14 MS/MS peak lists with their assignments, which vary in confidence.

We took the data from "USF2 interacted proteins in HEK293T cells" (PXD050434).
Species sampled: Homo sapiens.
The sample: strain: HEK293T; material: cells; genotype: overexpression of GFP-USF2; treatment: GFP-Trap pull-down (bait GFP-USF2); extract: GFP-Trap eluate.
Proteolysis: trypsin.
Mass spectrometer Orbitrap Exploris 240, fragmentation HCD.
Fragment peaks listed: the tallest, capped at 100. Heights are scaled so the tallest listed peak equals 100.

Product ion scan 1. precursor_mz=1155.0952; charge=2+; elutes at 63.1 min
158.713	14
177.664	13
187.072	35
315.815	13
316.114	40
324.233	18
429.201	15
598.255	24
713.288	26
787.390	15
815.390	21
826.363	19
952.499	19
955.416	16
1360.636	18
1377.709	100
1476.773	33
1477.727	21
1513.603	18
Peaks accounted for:
598.255 → y(6)
713.288 → y(7) +D
826.363 → y(8) +L
955.416 → y(9) +E
1377.709 → y(13)
1476.773 → y(14) +V
187.072 → b(2) +GE
316.114 → b(3) +E
429.201 → b(4) +L
815.390 → b(8)-H2O
Candidates, best first: {"GEELFTGVVPILVELDGDVNGH": 0.90}
Precursor mass error: +7.4 ppm | Share of listed intensity explained: 69% | From protein: Green fluorescent protein (GFP, P42212) | Taxon: Aequorea victoria | Cleavage: one end was not made by the enzyme

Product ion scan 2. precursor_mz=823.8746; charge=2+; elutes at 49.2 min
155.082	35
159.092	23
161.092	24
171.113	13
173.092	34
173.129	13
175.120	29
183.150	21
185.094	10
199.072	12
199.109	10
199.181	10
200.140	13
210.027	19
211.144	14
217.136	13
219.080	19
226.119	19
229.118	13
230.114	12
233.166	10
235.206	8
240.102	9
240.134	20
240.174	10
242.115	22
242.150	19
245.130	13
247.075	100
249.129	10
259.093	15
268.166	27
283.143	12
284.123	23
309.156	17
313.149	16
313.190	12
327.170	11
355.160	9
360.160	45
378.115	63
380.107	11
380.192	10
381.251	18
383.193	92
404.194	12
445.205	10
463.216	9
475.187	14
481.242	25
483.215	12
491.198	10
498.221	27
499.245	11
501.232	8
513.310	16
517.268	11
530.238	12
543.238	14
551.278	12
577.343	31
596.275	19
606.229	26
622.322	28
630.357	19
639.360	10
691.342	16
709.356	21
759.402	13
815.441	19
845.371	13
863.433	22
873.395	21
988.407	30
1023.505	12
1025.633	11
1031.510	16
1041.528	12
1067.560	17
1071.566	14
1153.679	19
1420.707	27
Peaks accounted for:
161.092 → y(2) +AA
1041.528 → y(12)
247.075 → b(2) +MD
378.115 → b(3) +M
491.198 → b(4) +L
606.229 → b(5) +D
873.395 → b(8) +PGL
988.407 → b(9) +D
1023.505 → y(12)-H2O
219.080 → a(2)
230.114 → internal AAS
240.134 → internal PAA
268.166 → internal PGL
284.123 → internal DPA
355.160 → internal DPAA
360.160 → internal DML
383.193 → internal LDPG
475.187 → internal DMLD
Candidates, best first: {"MDMLDPGLDPAASATAA": 0.85}
Precursor mass error: +1.1 ppm | Share of listed intensity explained: 36% | From protein: Upstream stimulatory factor 2 (USF2, Q15853) | Taxon: Homo sapiens | Cleavage: one end was not made by the enzyme

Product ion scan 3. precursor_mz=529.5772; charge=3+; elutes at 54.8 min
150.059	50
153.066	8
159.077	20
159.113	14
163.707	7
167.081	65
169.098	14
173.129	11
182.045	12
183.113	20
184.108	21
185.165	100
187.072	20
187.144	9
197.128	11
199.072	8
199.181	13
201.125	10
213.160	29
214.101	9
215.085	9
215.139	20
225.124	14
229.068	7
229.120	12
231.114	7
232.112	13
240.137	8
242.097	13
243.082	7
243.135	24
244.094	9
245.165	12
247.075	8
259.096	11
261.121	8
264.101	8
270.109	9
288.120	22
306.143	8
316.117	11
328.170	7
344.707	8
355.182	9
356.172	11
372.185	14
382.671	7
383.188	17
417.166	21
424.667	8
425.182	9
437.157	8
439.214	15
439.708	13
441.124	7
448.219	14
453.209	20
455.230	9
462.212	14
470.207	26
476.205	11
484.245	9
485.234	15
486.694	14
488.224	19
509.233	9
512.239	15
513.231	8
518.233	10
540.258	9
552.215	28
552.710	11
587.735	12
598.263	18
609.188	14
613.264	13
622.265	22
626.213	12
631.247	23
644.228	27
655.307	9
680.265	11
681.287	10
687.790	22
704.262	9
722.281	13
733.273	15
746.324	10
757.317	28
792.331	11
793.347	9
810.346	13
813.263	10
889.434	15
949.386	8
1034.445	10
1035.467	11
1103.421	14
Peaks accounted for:
1035.467 → y(8)
518.233 → y(8)(2+)
587.735 → y(9)(2+) +D(al)
631.247 → y(10)(2+) +S
687.790 → y(11)(2+) +I
213.160 → b(2) +VL
509.233 → y(8)-H2O(2+)
185.165 → a(2)
Candidates, best first: {"VLISDSLDPC(cam)C(cam)RK, carrying an aluminium ion in place of three protons (+23.958 Da) at an undetermined site": 0.35}

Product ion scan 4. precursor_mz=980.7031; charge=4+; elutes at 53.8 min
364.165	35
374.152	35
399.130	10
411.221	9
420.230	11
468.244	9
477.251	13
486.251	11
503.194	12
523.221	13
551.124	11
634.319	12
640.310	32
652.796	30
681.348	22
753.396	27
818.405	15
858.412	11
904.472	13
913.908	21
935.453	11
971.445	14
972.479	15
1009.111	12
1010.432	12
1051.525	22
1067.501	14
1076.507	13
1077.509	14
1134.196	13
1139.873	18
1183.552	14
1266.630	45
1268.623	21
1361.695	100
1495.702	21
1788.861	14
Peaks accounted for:
364.165 → y(3) +C(cam)GK
477.251 → y(4) +L
640.310 → y(5) +Y
753.396 → y(6) +I
1266.630 → y(11)
913.908 → y(15)(2+)
1076.507 → y(18)(2+) +VLL
1139.873 → y(30)(3+)
374.152 → b(3) +NMQ
503.194 → b(4) +E
1067.501 → y(18)-H2O(2+)
411.221 → internal EPIA
468.244 → internal QEPI
Candidates, best first: {"NMQEPIALHEMDTSNGVLLPFYDPDTSIIYLC(cam)GK plus a calcium ion in place of two protons (+37.947 Da), site not determined": 0.40}

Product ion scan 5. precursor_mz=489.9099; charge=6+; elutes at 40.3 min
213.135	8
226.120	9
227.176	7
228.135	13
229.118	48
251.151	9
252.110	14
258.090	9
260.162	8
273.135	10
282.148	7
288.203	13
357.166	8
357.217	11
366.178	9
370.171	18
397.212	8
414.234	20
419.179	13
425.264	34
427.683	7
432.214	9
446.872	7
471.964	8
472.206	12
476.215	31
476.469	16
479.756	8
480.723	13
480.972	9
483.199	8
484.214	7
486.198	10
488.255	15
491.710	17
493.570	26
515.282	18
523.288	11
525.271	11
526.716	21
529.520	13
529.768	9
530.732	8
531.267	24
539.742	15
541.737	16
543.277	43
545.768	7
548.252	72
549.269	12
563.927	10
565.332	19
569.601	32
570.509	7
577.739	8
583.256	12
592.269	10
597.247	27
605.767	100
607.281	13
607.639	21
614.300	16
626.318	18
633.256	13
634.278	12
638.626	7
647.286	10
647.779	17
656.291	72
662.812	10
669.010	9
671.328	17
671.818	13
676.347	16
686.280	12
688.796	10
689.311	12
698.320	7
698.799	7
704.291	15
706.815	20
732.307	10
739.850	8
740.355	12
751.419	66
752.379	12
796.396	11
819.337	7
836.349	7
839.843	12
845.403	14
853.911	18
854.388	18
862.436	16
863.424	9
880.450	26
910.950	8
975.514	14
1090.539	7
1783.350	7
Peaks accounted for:
288.203 → y(2) +LR
425.264 → y(3) +H
213.135 → y(3)(2+)
862.436 → y(7)
975.514 → y(8) +L
488.255 → y(8)(2+)
1090.539 → y(9) +D
545.768 → y(9)(2+)
614.300 → y(10)(2+) +H
671.328 → y(11)(2+) +N
739.850 → y(12)(2+) +H
493.570 → y(12)(3+)
796.396 → y(13)(2+) +L
531.267 → y(13)(3+)
853.911 → y(14)(2+) +D
569.601 → y(14)(3+)
633.256 → b(6)
704.291 → b(7) +A
845.403 → y(7)-NH3
662.812 → y(11)-NH3(2+)
258.090 → b(3)-H2O
357.166 → b(4)-H2O
486.198 → b(5)-H2O
686.280 → b(7)-H2O
366.178 → internal DLH
740.355 → y(12)(2+)+i
Candidates, best first: {"MGSVEEAVQALIDLHNHDLGENHHLR": 0.90}
Precursor mass error: -1.5 ppm | Share of listed intensity explained: 23% | From protein: Polypyrimidine tract-binding protein 1 (PTBP1, P26599) | Taxon: Homo sapiens | Cleavage: one end was not made by the enzyme

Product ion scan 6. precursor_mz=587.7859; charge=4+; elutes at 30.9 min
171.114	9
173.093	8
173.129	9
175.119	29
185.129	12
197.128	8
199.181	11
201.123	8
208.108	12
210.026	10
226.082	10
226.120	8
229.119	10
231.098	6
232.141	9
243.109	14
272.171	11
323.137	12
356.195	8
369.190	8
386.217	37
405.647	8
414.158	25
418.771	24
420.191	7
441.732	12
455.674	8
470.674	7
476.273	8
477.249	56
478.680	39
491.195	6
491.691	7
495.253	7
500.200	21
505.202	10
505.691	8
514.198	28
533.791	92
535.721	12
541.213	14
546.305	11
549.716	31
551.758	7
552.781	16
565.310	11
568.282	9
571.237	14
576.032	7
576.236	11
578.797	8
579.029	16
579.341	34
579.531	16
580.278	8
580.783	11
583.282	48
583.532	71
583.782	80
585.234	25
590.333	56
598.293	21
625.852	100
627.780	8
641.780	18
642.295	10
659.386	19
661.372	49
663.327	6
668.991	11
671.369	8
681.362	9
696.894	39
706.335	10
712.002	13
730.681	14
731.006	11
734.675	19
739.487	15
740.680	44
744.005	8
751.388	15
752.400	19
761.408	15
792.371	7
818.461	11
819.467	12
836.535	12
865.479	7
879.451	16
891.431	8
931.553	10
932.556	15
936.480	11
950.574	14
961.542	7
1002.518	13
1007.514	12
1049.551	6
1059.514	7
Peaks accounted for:
175.119 → y(1) +R
272.171 → y(2) +P
386.217 → y(3) +N
598.293 → y(5) +PD
441.732 → y(7)(2+) +QR
477.249 → y(8)(2+) +A
533.791 → y(9)(2+) +I
356.195 → y(9)(3+)
590.333 → y(10)(2+) +I
625.852 → y(11)(2+) +A
661.372 → y(12)(2+) +A
696.894 → y(13)(2+) +A
761.408 → y(14)(2+) +E
740.680 → y(20)(3+)
173.093 → b(3)(2+) +KSE
414.158 → b(7)(2+)
478.680 → b(8)(2+) +E
514.198 → b(9)(2+) +A
549.716 → b(10)(2+) +A
585.234 → b(11)(2+) +A
641.780 → b(12)(2+) +I
369.190 → y(3)-NH3
580.278 → y(5)-H2O
936.480 → y(8)-NH3
1049.551 → y(9)-NH3
752.400 → y(14)-H2O(2+)
405.647 → b(7)-NH3(2+)
505.202 → b(9)-H2O(2+)
505.691 → b(9)-NH3(2+)
541.213 → b(10)-NH3(2+)
576.236 → b(11)-H2O(2+)
583.282 → prec-H2O(4+)
583.532 → prec-NH3(4+)
185.129 → internal AI
201.123 → internal VE-CO
229.119 → internal VE
583.782 → prec-NH3(4+)+i
Candidates, best first: {"KSESEVEEAAAIIAQRPDNPR and a potassium ion in place of a proton (+37.956 Da), position not fixed by the fragments": 0.90}
From protein: Drebrin (DBN1, Q16643) | Taxon: Homo sapiens

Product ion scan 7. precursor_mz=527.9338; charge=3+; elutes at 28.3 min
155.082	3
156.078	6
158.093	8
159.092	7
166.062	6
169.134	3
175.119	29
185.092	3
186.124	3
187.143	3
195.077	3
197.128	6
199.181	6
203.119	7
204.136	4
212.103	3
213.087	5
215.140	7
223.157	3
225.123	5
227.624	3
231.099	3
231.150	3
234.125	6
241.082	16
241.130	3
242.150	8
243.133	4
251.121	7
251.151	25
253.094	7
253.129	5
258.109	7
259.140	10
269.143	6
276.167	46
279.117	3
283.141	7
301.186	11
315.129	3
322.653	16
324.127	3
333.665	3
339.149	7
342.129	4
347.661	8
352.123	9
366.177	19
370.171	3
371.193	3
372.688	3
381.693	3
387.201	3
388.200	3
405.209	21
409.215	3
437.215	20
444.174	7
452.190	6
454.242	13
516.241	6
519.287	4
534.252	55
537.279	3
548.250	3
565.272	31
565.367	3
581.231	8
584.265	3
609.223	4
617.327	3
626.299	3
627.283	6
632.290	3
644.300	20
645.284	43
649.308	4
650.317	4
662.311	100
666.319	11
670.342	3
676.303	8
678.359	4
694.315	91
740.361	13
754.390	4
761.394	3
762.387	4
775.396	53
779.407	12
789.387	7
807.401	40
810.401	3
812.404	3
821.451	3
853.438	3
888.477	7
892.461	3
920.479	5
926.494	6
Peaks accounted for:
175.119 → y(1) +R
276.167 → y(2) +T
405.209 → y(3) +E
534.252 → y(4) +E
662.311 → y(5) +Q
775.396 → y(6) +L
388.200 → y(6)(2+)
888.477 → y(7) +L
666.319 → y(11)(2+)
251.151 → b(2) +LH
366.177 → b(3) +D
437.215 → b(4) +A
565.272 → b(5) +Q
283.141 → b(5)(2+)
694.315 → b(6) +E
347.661 → b(6)(2+)
807.401 → b(7) +L
920.479 → b(8) +L
158.093 → y(1)-NH3
259.140 → y(2)-NH3
387.201 → y(3)-H2O
516.241 → y(4)-H2O
644.300 → y(5)-H2O
645.284 → y(5)-NH3
322.653 → y(5)-H2O(2+)
548.250 → b(5)-NH3
676.303 → b(6)-H2O
339.149 → b(6)-NH3(2+)
789.387 → b(7)-H2O
223.157 → a(2)
537.279 → a(5)
779.407 → a(7)
213.087 → internal ET-H2O
215.140 → internal EL-CO
225.123 → internal EL-H2O
231.099 → internal ET
242.150 → internal LQ
243.133 → internal EL
253.094 → internal HD
258.109 → internal QE
315.129 → internal DAQ
371.193 → internal QEL
444.174 → internal DAQE
452.190 → internal HDAQ
Candidates, best first: {"LHDAQELLQEETR": 0.99}
Precursor mass error: +0.1 ppm | Share of listed intensity explained: 75% | From protein: Myosin-14 (MYH14, Q7Z406) | Taxon: Homo sapiens | Cleavage: one end was not made by the enzyme

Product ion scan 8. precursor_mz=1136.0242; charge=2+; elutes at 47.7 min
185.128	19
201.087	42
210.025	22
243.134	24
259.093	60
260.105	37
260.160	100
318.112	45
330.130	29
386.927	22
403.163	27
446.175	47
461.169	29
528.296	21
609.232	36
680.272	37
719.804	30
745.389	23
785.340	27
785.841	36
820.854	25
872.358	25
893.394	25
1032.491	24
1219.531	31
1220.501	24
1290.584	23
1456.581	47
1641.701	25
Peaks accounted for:
260.160 → y(2) +LQ
318.112 → b(3) +DAM
446.175 → b(4) +Q
609.232 → b(5) +Y
680.272 → b(6) +A
1456.581 → b(13)
785.340 → b(14)(2+) +L
820.854 → b(15)(2+) +A
243.134 → y(2)-NH3
719.804 → b(13)-H2O(2+)
185.128 → internal LA
201.087 → internal AE
259.093 → internal EE
260.105 → internal MQ
330.130 → internal AEE
785.841 → b(14)(2+)+i
Candidates, best first: {"DAMQYASESKDTELAEELLQ": 0.90}
Precursor mass error: +3.4 ppm | Share of listed intensity explained: 67% | From protein: Clathrin heavy chain 1 (CLTC, Q00610) | Taxon: Homo sapiens | Cleavage: one end was not made by the enzyme

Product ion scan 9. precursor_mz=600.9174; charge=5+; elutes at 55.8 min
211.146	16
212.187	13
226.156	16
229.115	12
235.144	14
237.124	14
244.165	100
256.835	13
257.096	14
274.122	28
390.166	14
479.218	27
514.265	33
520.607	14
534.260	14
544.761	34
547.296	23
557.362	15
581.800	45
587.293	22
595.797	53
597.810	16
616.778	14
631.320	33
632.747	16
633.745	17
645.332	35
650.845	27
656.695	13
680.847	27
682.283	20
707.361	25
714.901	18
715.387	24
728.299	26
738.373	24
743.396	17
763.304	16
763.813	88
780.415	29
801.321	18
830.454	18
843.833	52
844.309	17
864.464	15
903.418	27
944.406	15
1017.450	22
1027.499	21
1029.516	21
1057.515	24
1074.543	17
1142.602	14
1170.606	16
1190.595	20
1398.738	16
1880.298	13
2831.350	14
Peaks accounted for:
244.165 → y(2) +PK
903.418 → y(7)
1017.450 → y(8) +N
707.361 → y(12)(2+)
514.265 → b(8)(2+)
1190.595 → b(9) +Y
595.797 → b(9)(2+)
645.332 → b(10)(2+) +V
680.847 → b(11)(2+) +A
226.156 → y(2)-H2O
1029.516 → y(18)-NH3(2+)
1170.606 → b(20)-H2O(2+)
Candidates, best first: {"YSKDRIYTYVANILIAVNPYFDIPK + an aluminium ion in place of three protons (+23.958 Da) (site open)": 0.40}

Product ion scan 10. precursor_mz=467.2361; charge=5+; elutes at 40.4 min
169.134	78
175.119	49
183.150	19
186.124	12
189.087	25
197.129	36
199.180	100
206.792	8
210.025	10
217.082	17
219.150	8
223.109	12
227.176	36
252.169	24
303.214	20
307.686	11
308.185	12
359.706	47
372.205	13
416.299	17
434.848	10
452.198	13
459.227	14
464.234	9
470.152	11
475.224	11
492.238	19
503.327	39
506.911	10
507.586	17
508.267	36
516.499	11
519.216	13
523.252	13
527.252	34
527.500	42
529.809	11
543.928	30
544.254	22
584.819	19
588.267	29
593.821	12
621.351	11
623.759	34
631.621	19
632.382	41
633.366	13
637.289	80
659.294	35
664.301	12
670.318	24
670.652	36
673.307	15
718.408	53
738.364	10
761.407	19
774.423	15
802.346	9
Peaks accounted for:
175.119 → y(1) +R
303.214 → y(2) +K
416.299 → y(3) +L
503.327 → y(4) +S
252.169 → y(4)(2+)
632.382 → y(5) +E
761.407 → y(6) +E
588.267 → y(15)(3+)
637.289 → y(16)(3+) +F
670.318 → y(17)(3+) +V
227.176 → b(2) +IL
307.686 → y(5)-H2O(2+)
372.205 → y(6)-H2O(2+)
199.180 → a(2)
670.652 → y(17)(3+)+i
Candidates, best first: {"ILPVFDEPPNPTNVEESLKR + a calcium ion in place of two protons (+37.947 Da) (site open)": 0.90}
From protein: Tropomodulin-3 (TMOD3, Q9NYL9) | Taxon: Homo sapiens

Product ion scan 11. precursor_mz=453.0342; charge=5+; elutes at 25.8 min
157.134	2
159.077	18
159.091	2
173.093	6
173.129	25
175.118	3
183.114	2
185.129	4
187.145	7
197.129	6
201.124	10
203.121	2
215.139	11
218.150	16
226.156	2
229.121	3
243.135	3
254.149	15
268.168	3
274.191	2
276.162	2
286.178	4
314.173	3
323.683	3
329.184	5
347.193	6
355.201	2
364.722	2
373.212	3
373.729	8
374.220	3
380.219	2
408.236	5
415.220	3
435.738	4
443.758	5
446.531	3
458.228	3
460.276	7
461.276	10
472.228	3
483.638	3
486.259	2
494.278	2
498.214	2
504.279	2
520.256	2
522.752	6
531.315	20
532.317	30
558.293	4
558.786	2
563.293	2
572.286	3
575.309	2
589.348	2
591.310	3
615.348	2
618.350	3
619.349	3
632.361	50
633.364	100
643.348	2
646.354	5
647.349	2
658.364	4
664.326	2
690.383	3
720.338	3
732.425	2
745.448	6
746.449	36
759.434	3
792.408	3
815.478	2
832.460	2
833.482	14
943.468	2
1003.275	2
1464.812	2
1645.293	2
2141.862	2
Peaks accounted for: none made
Candidates, best first: unidentified

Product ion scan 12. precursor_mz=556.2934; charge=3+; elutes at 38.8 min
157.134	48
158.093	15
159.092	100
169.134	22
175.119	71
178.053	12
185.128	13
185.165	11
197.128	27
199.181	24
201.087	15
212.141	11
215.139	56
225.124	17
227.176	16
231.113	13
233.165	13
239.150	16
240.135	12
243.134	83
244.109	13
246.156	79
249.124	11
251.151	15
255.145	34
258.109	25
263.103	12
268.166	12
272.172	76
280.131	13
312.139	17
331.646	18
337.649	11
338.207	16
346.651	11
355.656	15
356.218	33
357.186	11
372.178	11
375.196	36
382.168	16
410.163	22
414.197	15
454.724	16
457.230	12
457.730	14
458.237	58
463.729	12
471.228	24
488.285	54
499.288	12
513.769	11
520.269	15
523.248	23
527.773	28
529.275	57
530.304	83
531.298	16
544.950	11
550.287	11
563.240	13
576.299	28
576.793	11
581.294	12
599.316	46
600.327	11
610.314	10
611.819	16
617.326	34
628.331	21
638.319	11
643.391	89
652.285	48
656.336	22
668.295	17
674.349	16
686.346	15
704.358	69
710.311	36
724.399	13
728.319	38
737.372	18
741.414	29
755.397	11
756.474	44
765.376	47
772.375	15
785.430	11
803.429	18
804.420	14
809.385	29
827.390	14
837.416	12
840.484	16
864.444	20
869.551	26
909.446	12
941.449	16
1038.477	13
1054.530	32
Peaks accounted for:
175.119 → y(1) +R
246.156 → y(2) +A
375.196 → y(3) +E
488.285 → y(4) +L
728.319 → y(6) +SE(al)
827.390 → y(7) +V
414.197 → y(7)(2+)
463.729 → y(8)(2+) +V
520.269 → y(9)(2+) +L
499.288 → b(4)
628.331 → b(5) +E
741.414 → b(6) +L
840.484 → b(7) +V
158.093 → y(1)-NH3
357.186 → y(3)-H2O
312.139 → y(5)-H2O(2+)
710.311 → y(6)-H2O
355.656 → y(6)-H2O(2+)
809.385 → y(7)-H2O
454.724 → y(8)-H2O(2+)
239.150 → b(2)-H2O
240.135 → b(2)-NH3
610.314 → b(5)-H2O
581.294 → b(10)-H2O(2+)
638.319 → b(11)-NH3(2+)
550.287 → prec-H2O(3+)
338.207 → internal LEL-H2O
356.218 → internal LEL
372.178 → internal ELE
Candidates, best first: {"KQELELVVSELEAR plus an aluminium ion in place of three protons (+23.958 Da), site not determined": 0.90}
From protein: Myosin-14 (MYH14, Q7Z406) | Taxon: Homo sapiens

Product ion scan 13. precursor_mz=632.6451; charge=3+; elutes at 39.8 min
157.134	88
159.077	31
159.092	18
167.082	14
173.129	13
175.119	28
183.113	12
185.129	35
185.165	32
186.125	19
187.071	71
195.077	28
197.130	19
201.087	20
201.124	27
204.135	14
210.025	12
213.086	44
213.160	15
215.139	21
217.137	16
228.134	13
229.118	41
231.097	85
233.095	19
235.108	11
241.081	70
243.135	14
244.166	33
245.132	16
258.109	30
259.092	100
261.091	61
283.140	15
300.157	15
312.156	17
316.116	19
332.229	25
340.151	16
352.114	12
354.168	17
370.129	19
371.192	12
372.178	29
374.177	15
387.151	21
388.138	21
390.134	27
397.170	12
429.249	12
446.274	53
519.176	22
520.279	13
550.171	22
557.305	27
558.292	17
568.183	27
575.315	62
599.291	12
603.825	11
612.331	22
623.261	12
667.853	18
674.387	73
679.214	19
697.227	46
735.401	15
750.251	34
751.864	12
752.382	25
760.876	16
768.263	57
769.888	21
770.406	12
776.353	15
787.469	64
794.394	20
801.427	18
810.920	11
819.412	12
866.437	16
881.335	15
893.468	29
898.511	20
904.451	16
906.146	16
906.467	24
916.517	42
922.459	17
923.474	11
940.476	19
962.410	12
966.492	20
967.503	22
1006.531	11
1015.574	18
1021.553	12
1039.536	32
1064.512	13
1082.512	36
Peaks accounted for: none made
Candidates, best first: no confident match

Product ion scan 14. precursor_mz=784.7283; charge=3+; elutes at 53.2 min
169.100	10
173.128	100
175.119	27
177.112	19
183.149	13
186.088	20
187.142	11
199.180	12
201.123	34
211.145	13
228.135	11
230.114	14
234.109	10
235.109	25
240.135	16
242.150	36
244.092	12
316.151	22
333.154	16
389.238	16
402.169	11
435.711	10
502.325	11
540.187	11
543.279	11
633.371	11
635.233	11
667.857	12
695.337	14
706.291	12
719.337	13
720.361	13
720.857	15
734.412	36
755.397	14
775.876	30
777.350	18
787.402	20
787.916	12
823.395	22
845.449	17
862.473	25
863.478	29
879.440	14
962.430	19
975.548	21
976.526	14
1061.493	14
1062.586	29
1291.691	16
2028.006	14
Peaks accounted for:
389.238 → y(3) +LEK
502.325 → y(4) +L
633.371 → y(5) +M
734.412 → y(6) +T
862.473 → y(7) +Q
975.548 → y(8) +I
1062.586 → y(9) +S
1291.691 → y(12) +ASA
201.123 → b(2) +SL
316.151 → b(3) +D
706.291 → b(6) +FDQ
777.350 → b(7) +A
962.430 → b(9) +GQ
1061.493 → b(10) +V
845.449 → y(7)-NH3
173.128 → a(2)
186.088 → internal GQ
228.135 → internal QV
230.114 → internal QT
242.150 → internal IQ
244.092 → internal DQ
Candidates, best first: {"SLDFDQAGQVASASIQTMLLEK": 0.99}
Precursor mass error: -2.0 ppm | Share of listed intensity explained: 52% | From protein: Unconventional myosin-XVIIIa (MYO18A, Q92614) | Taxon: Homo sapiens | Cleavage: one end was not made by the enzyme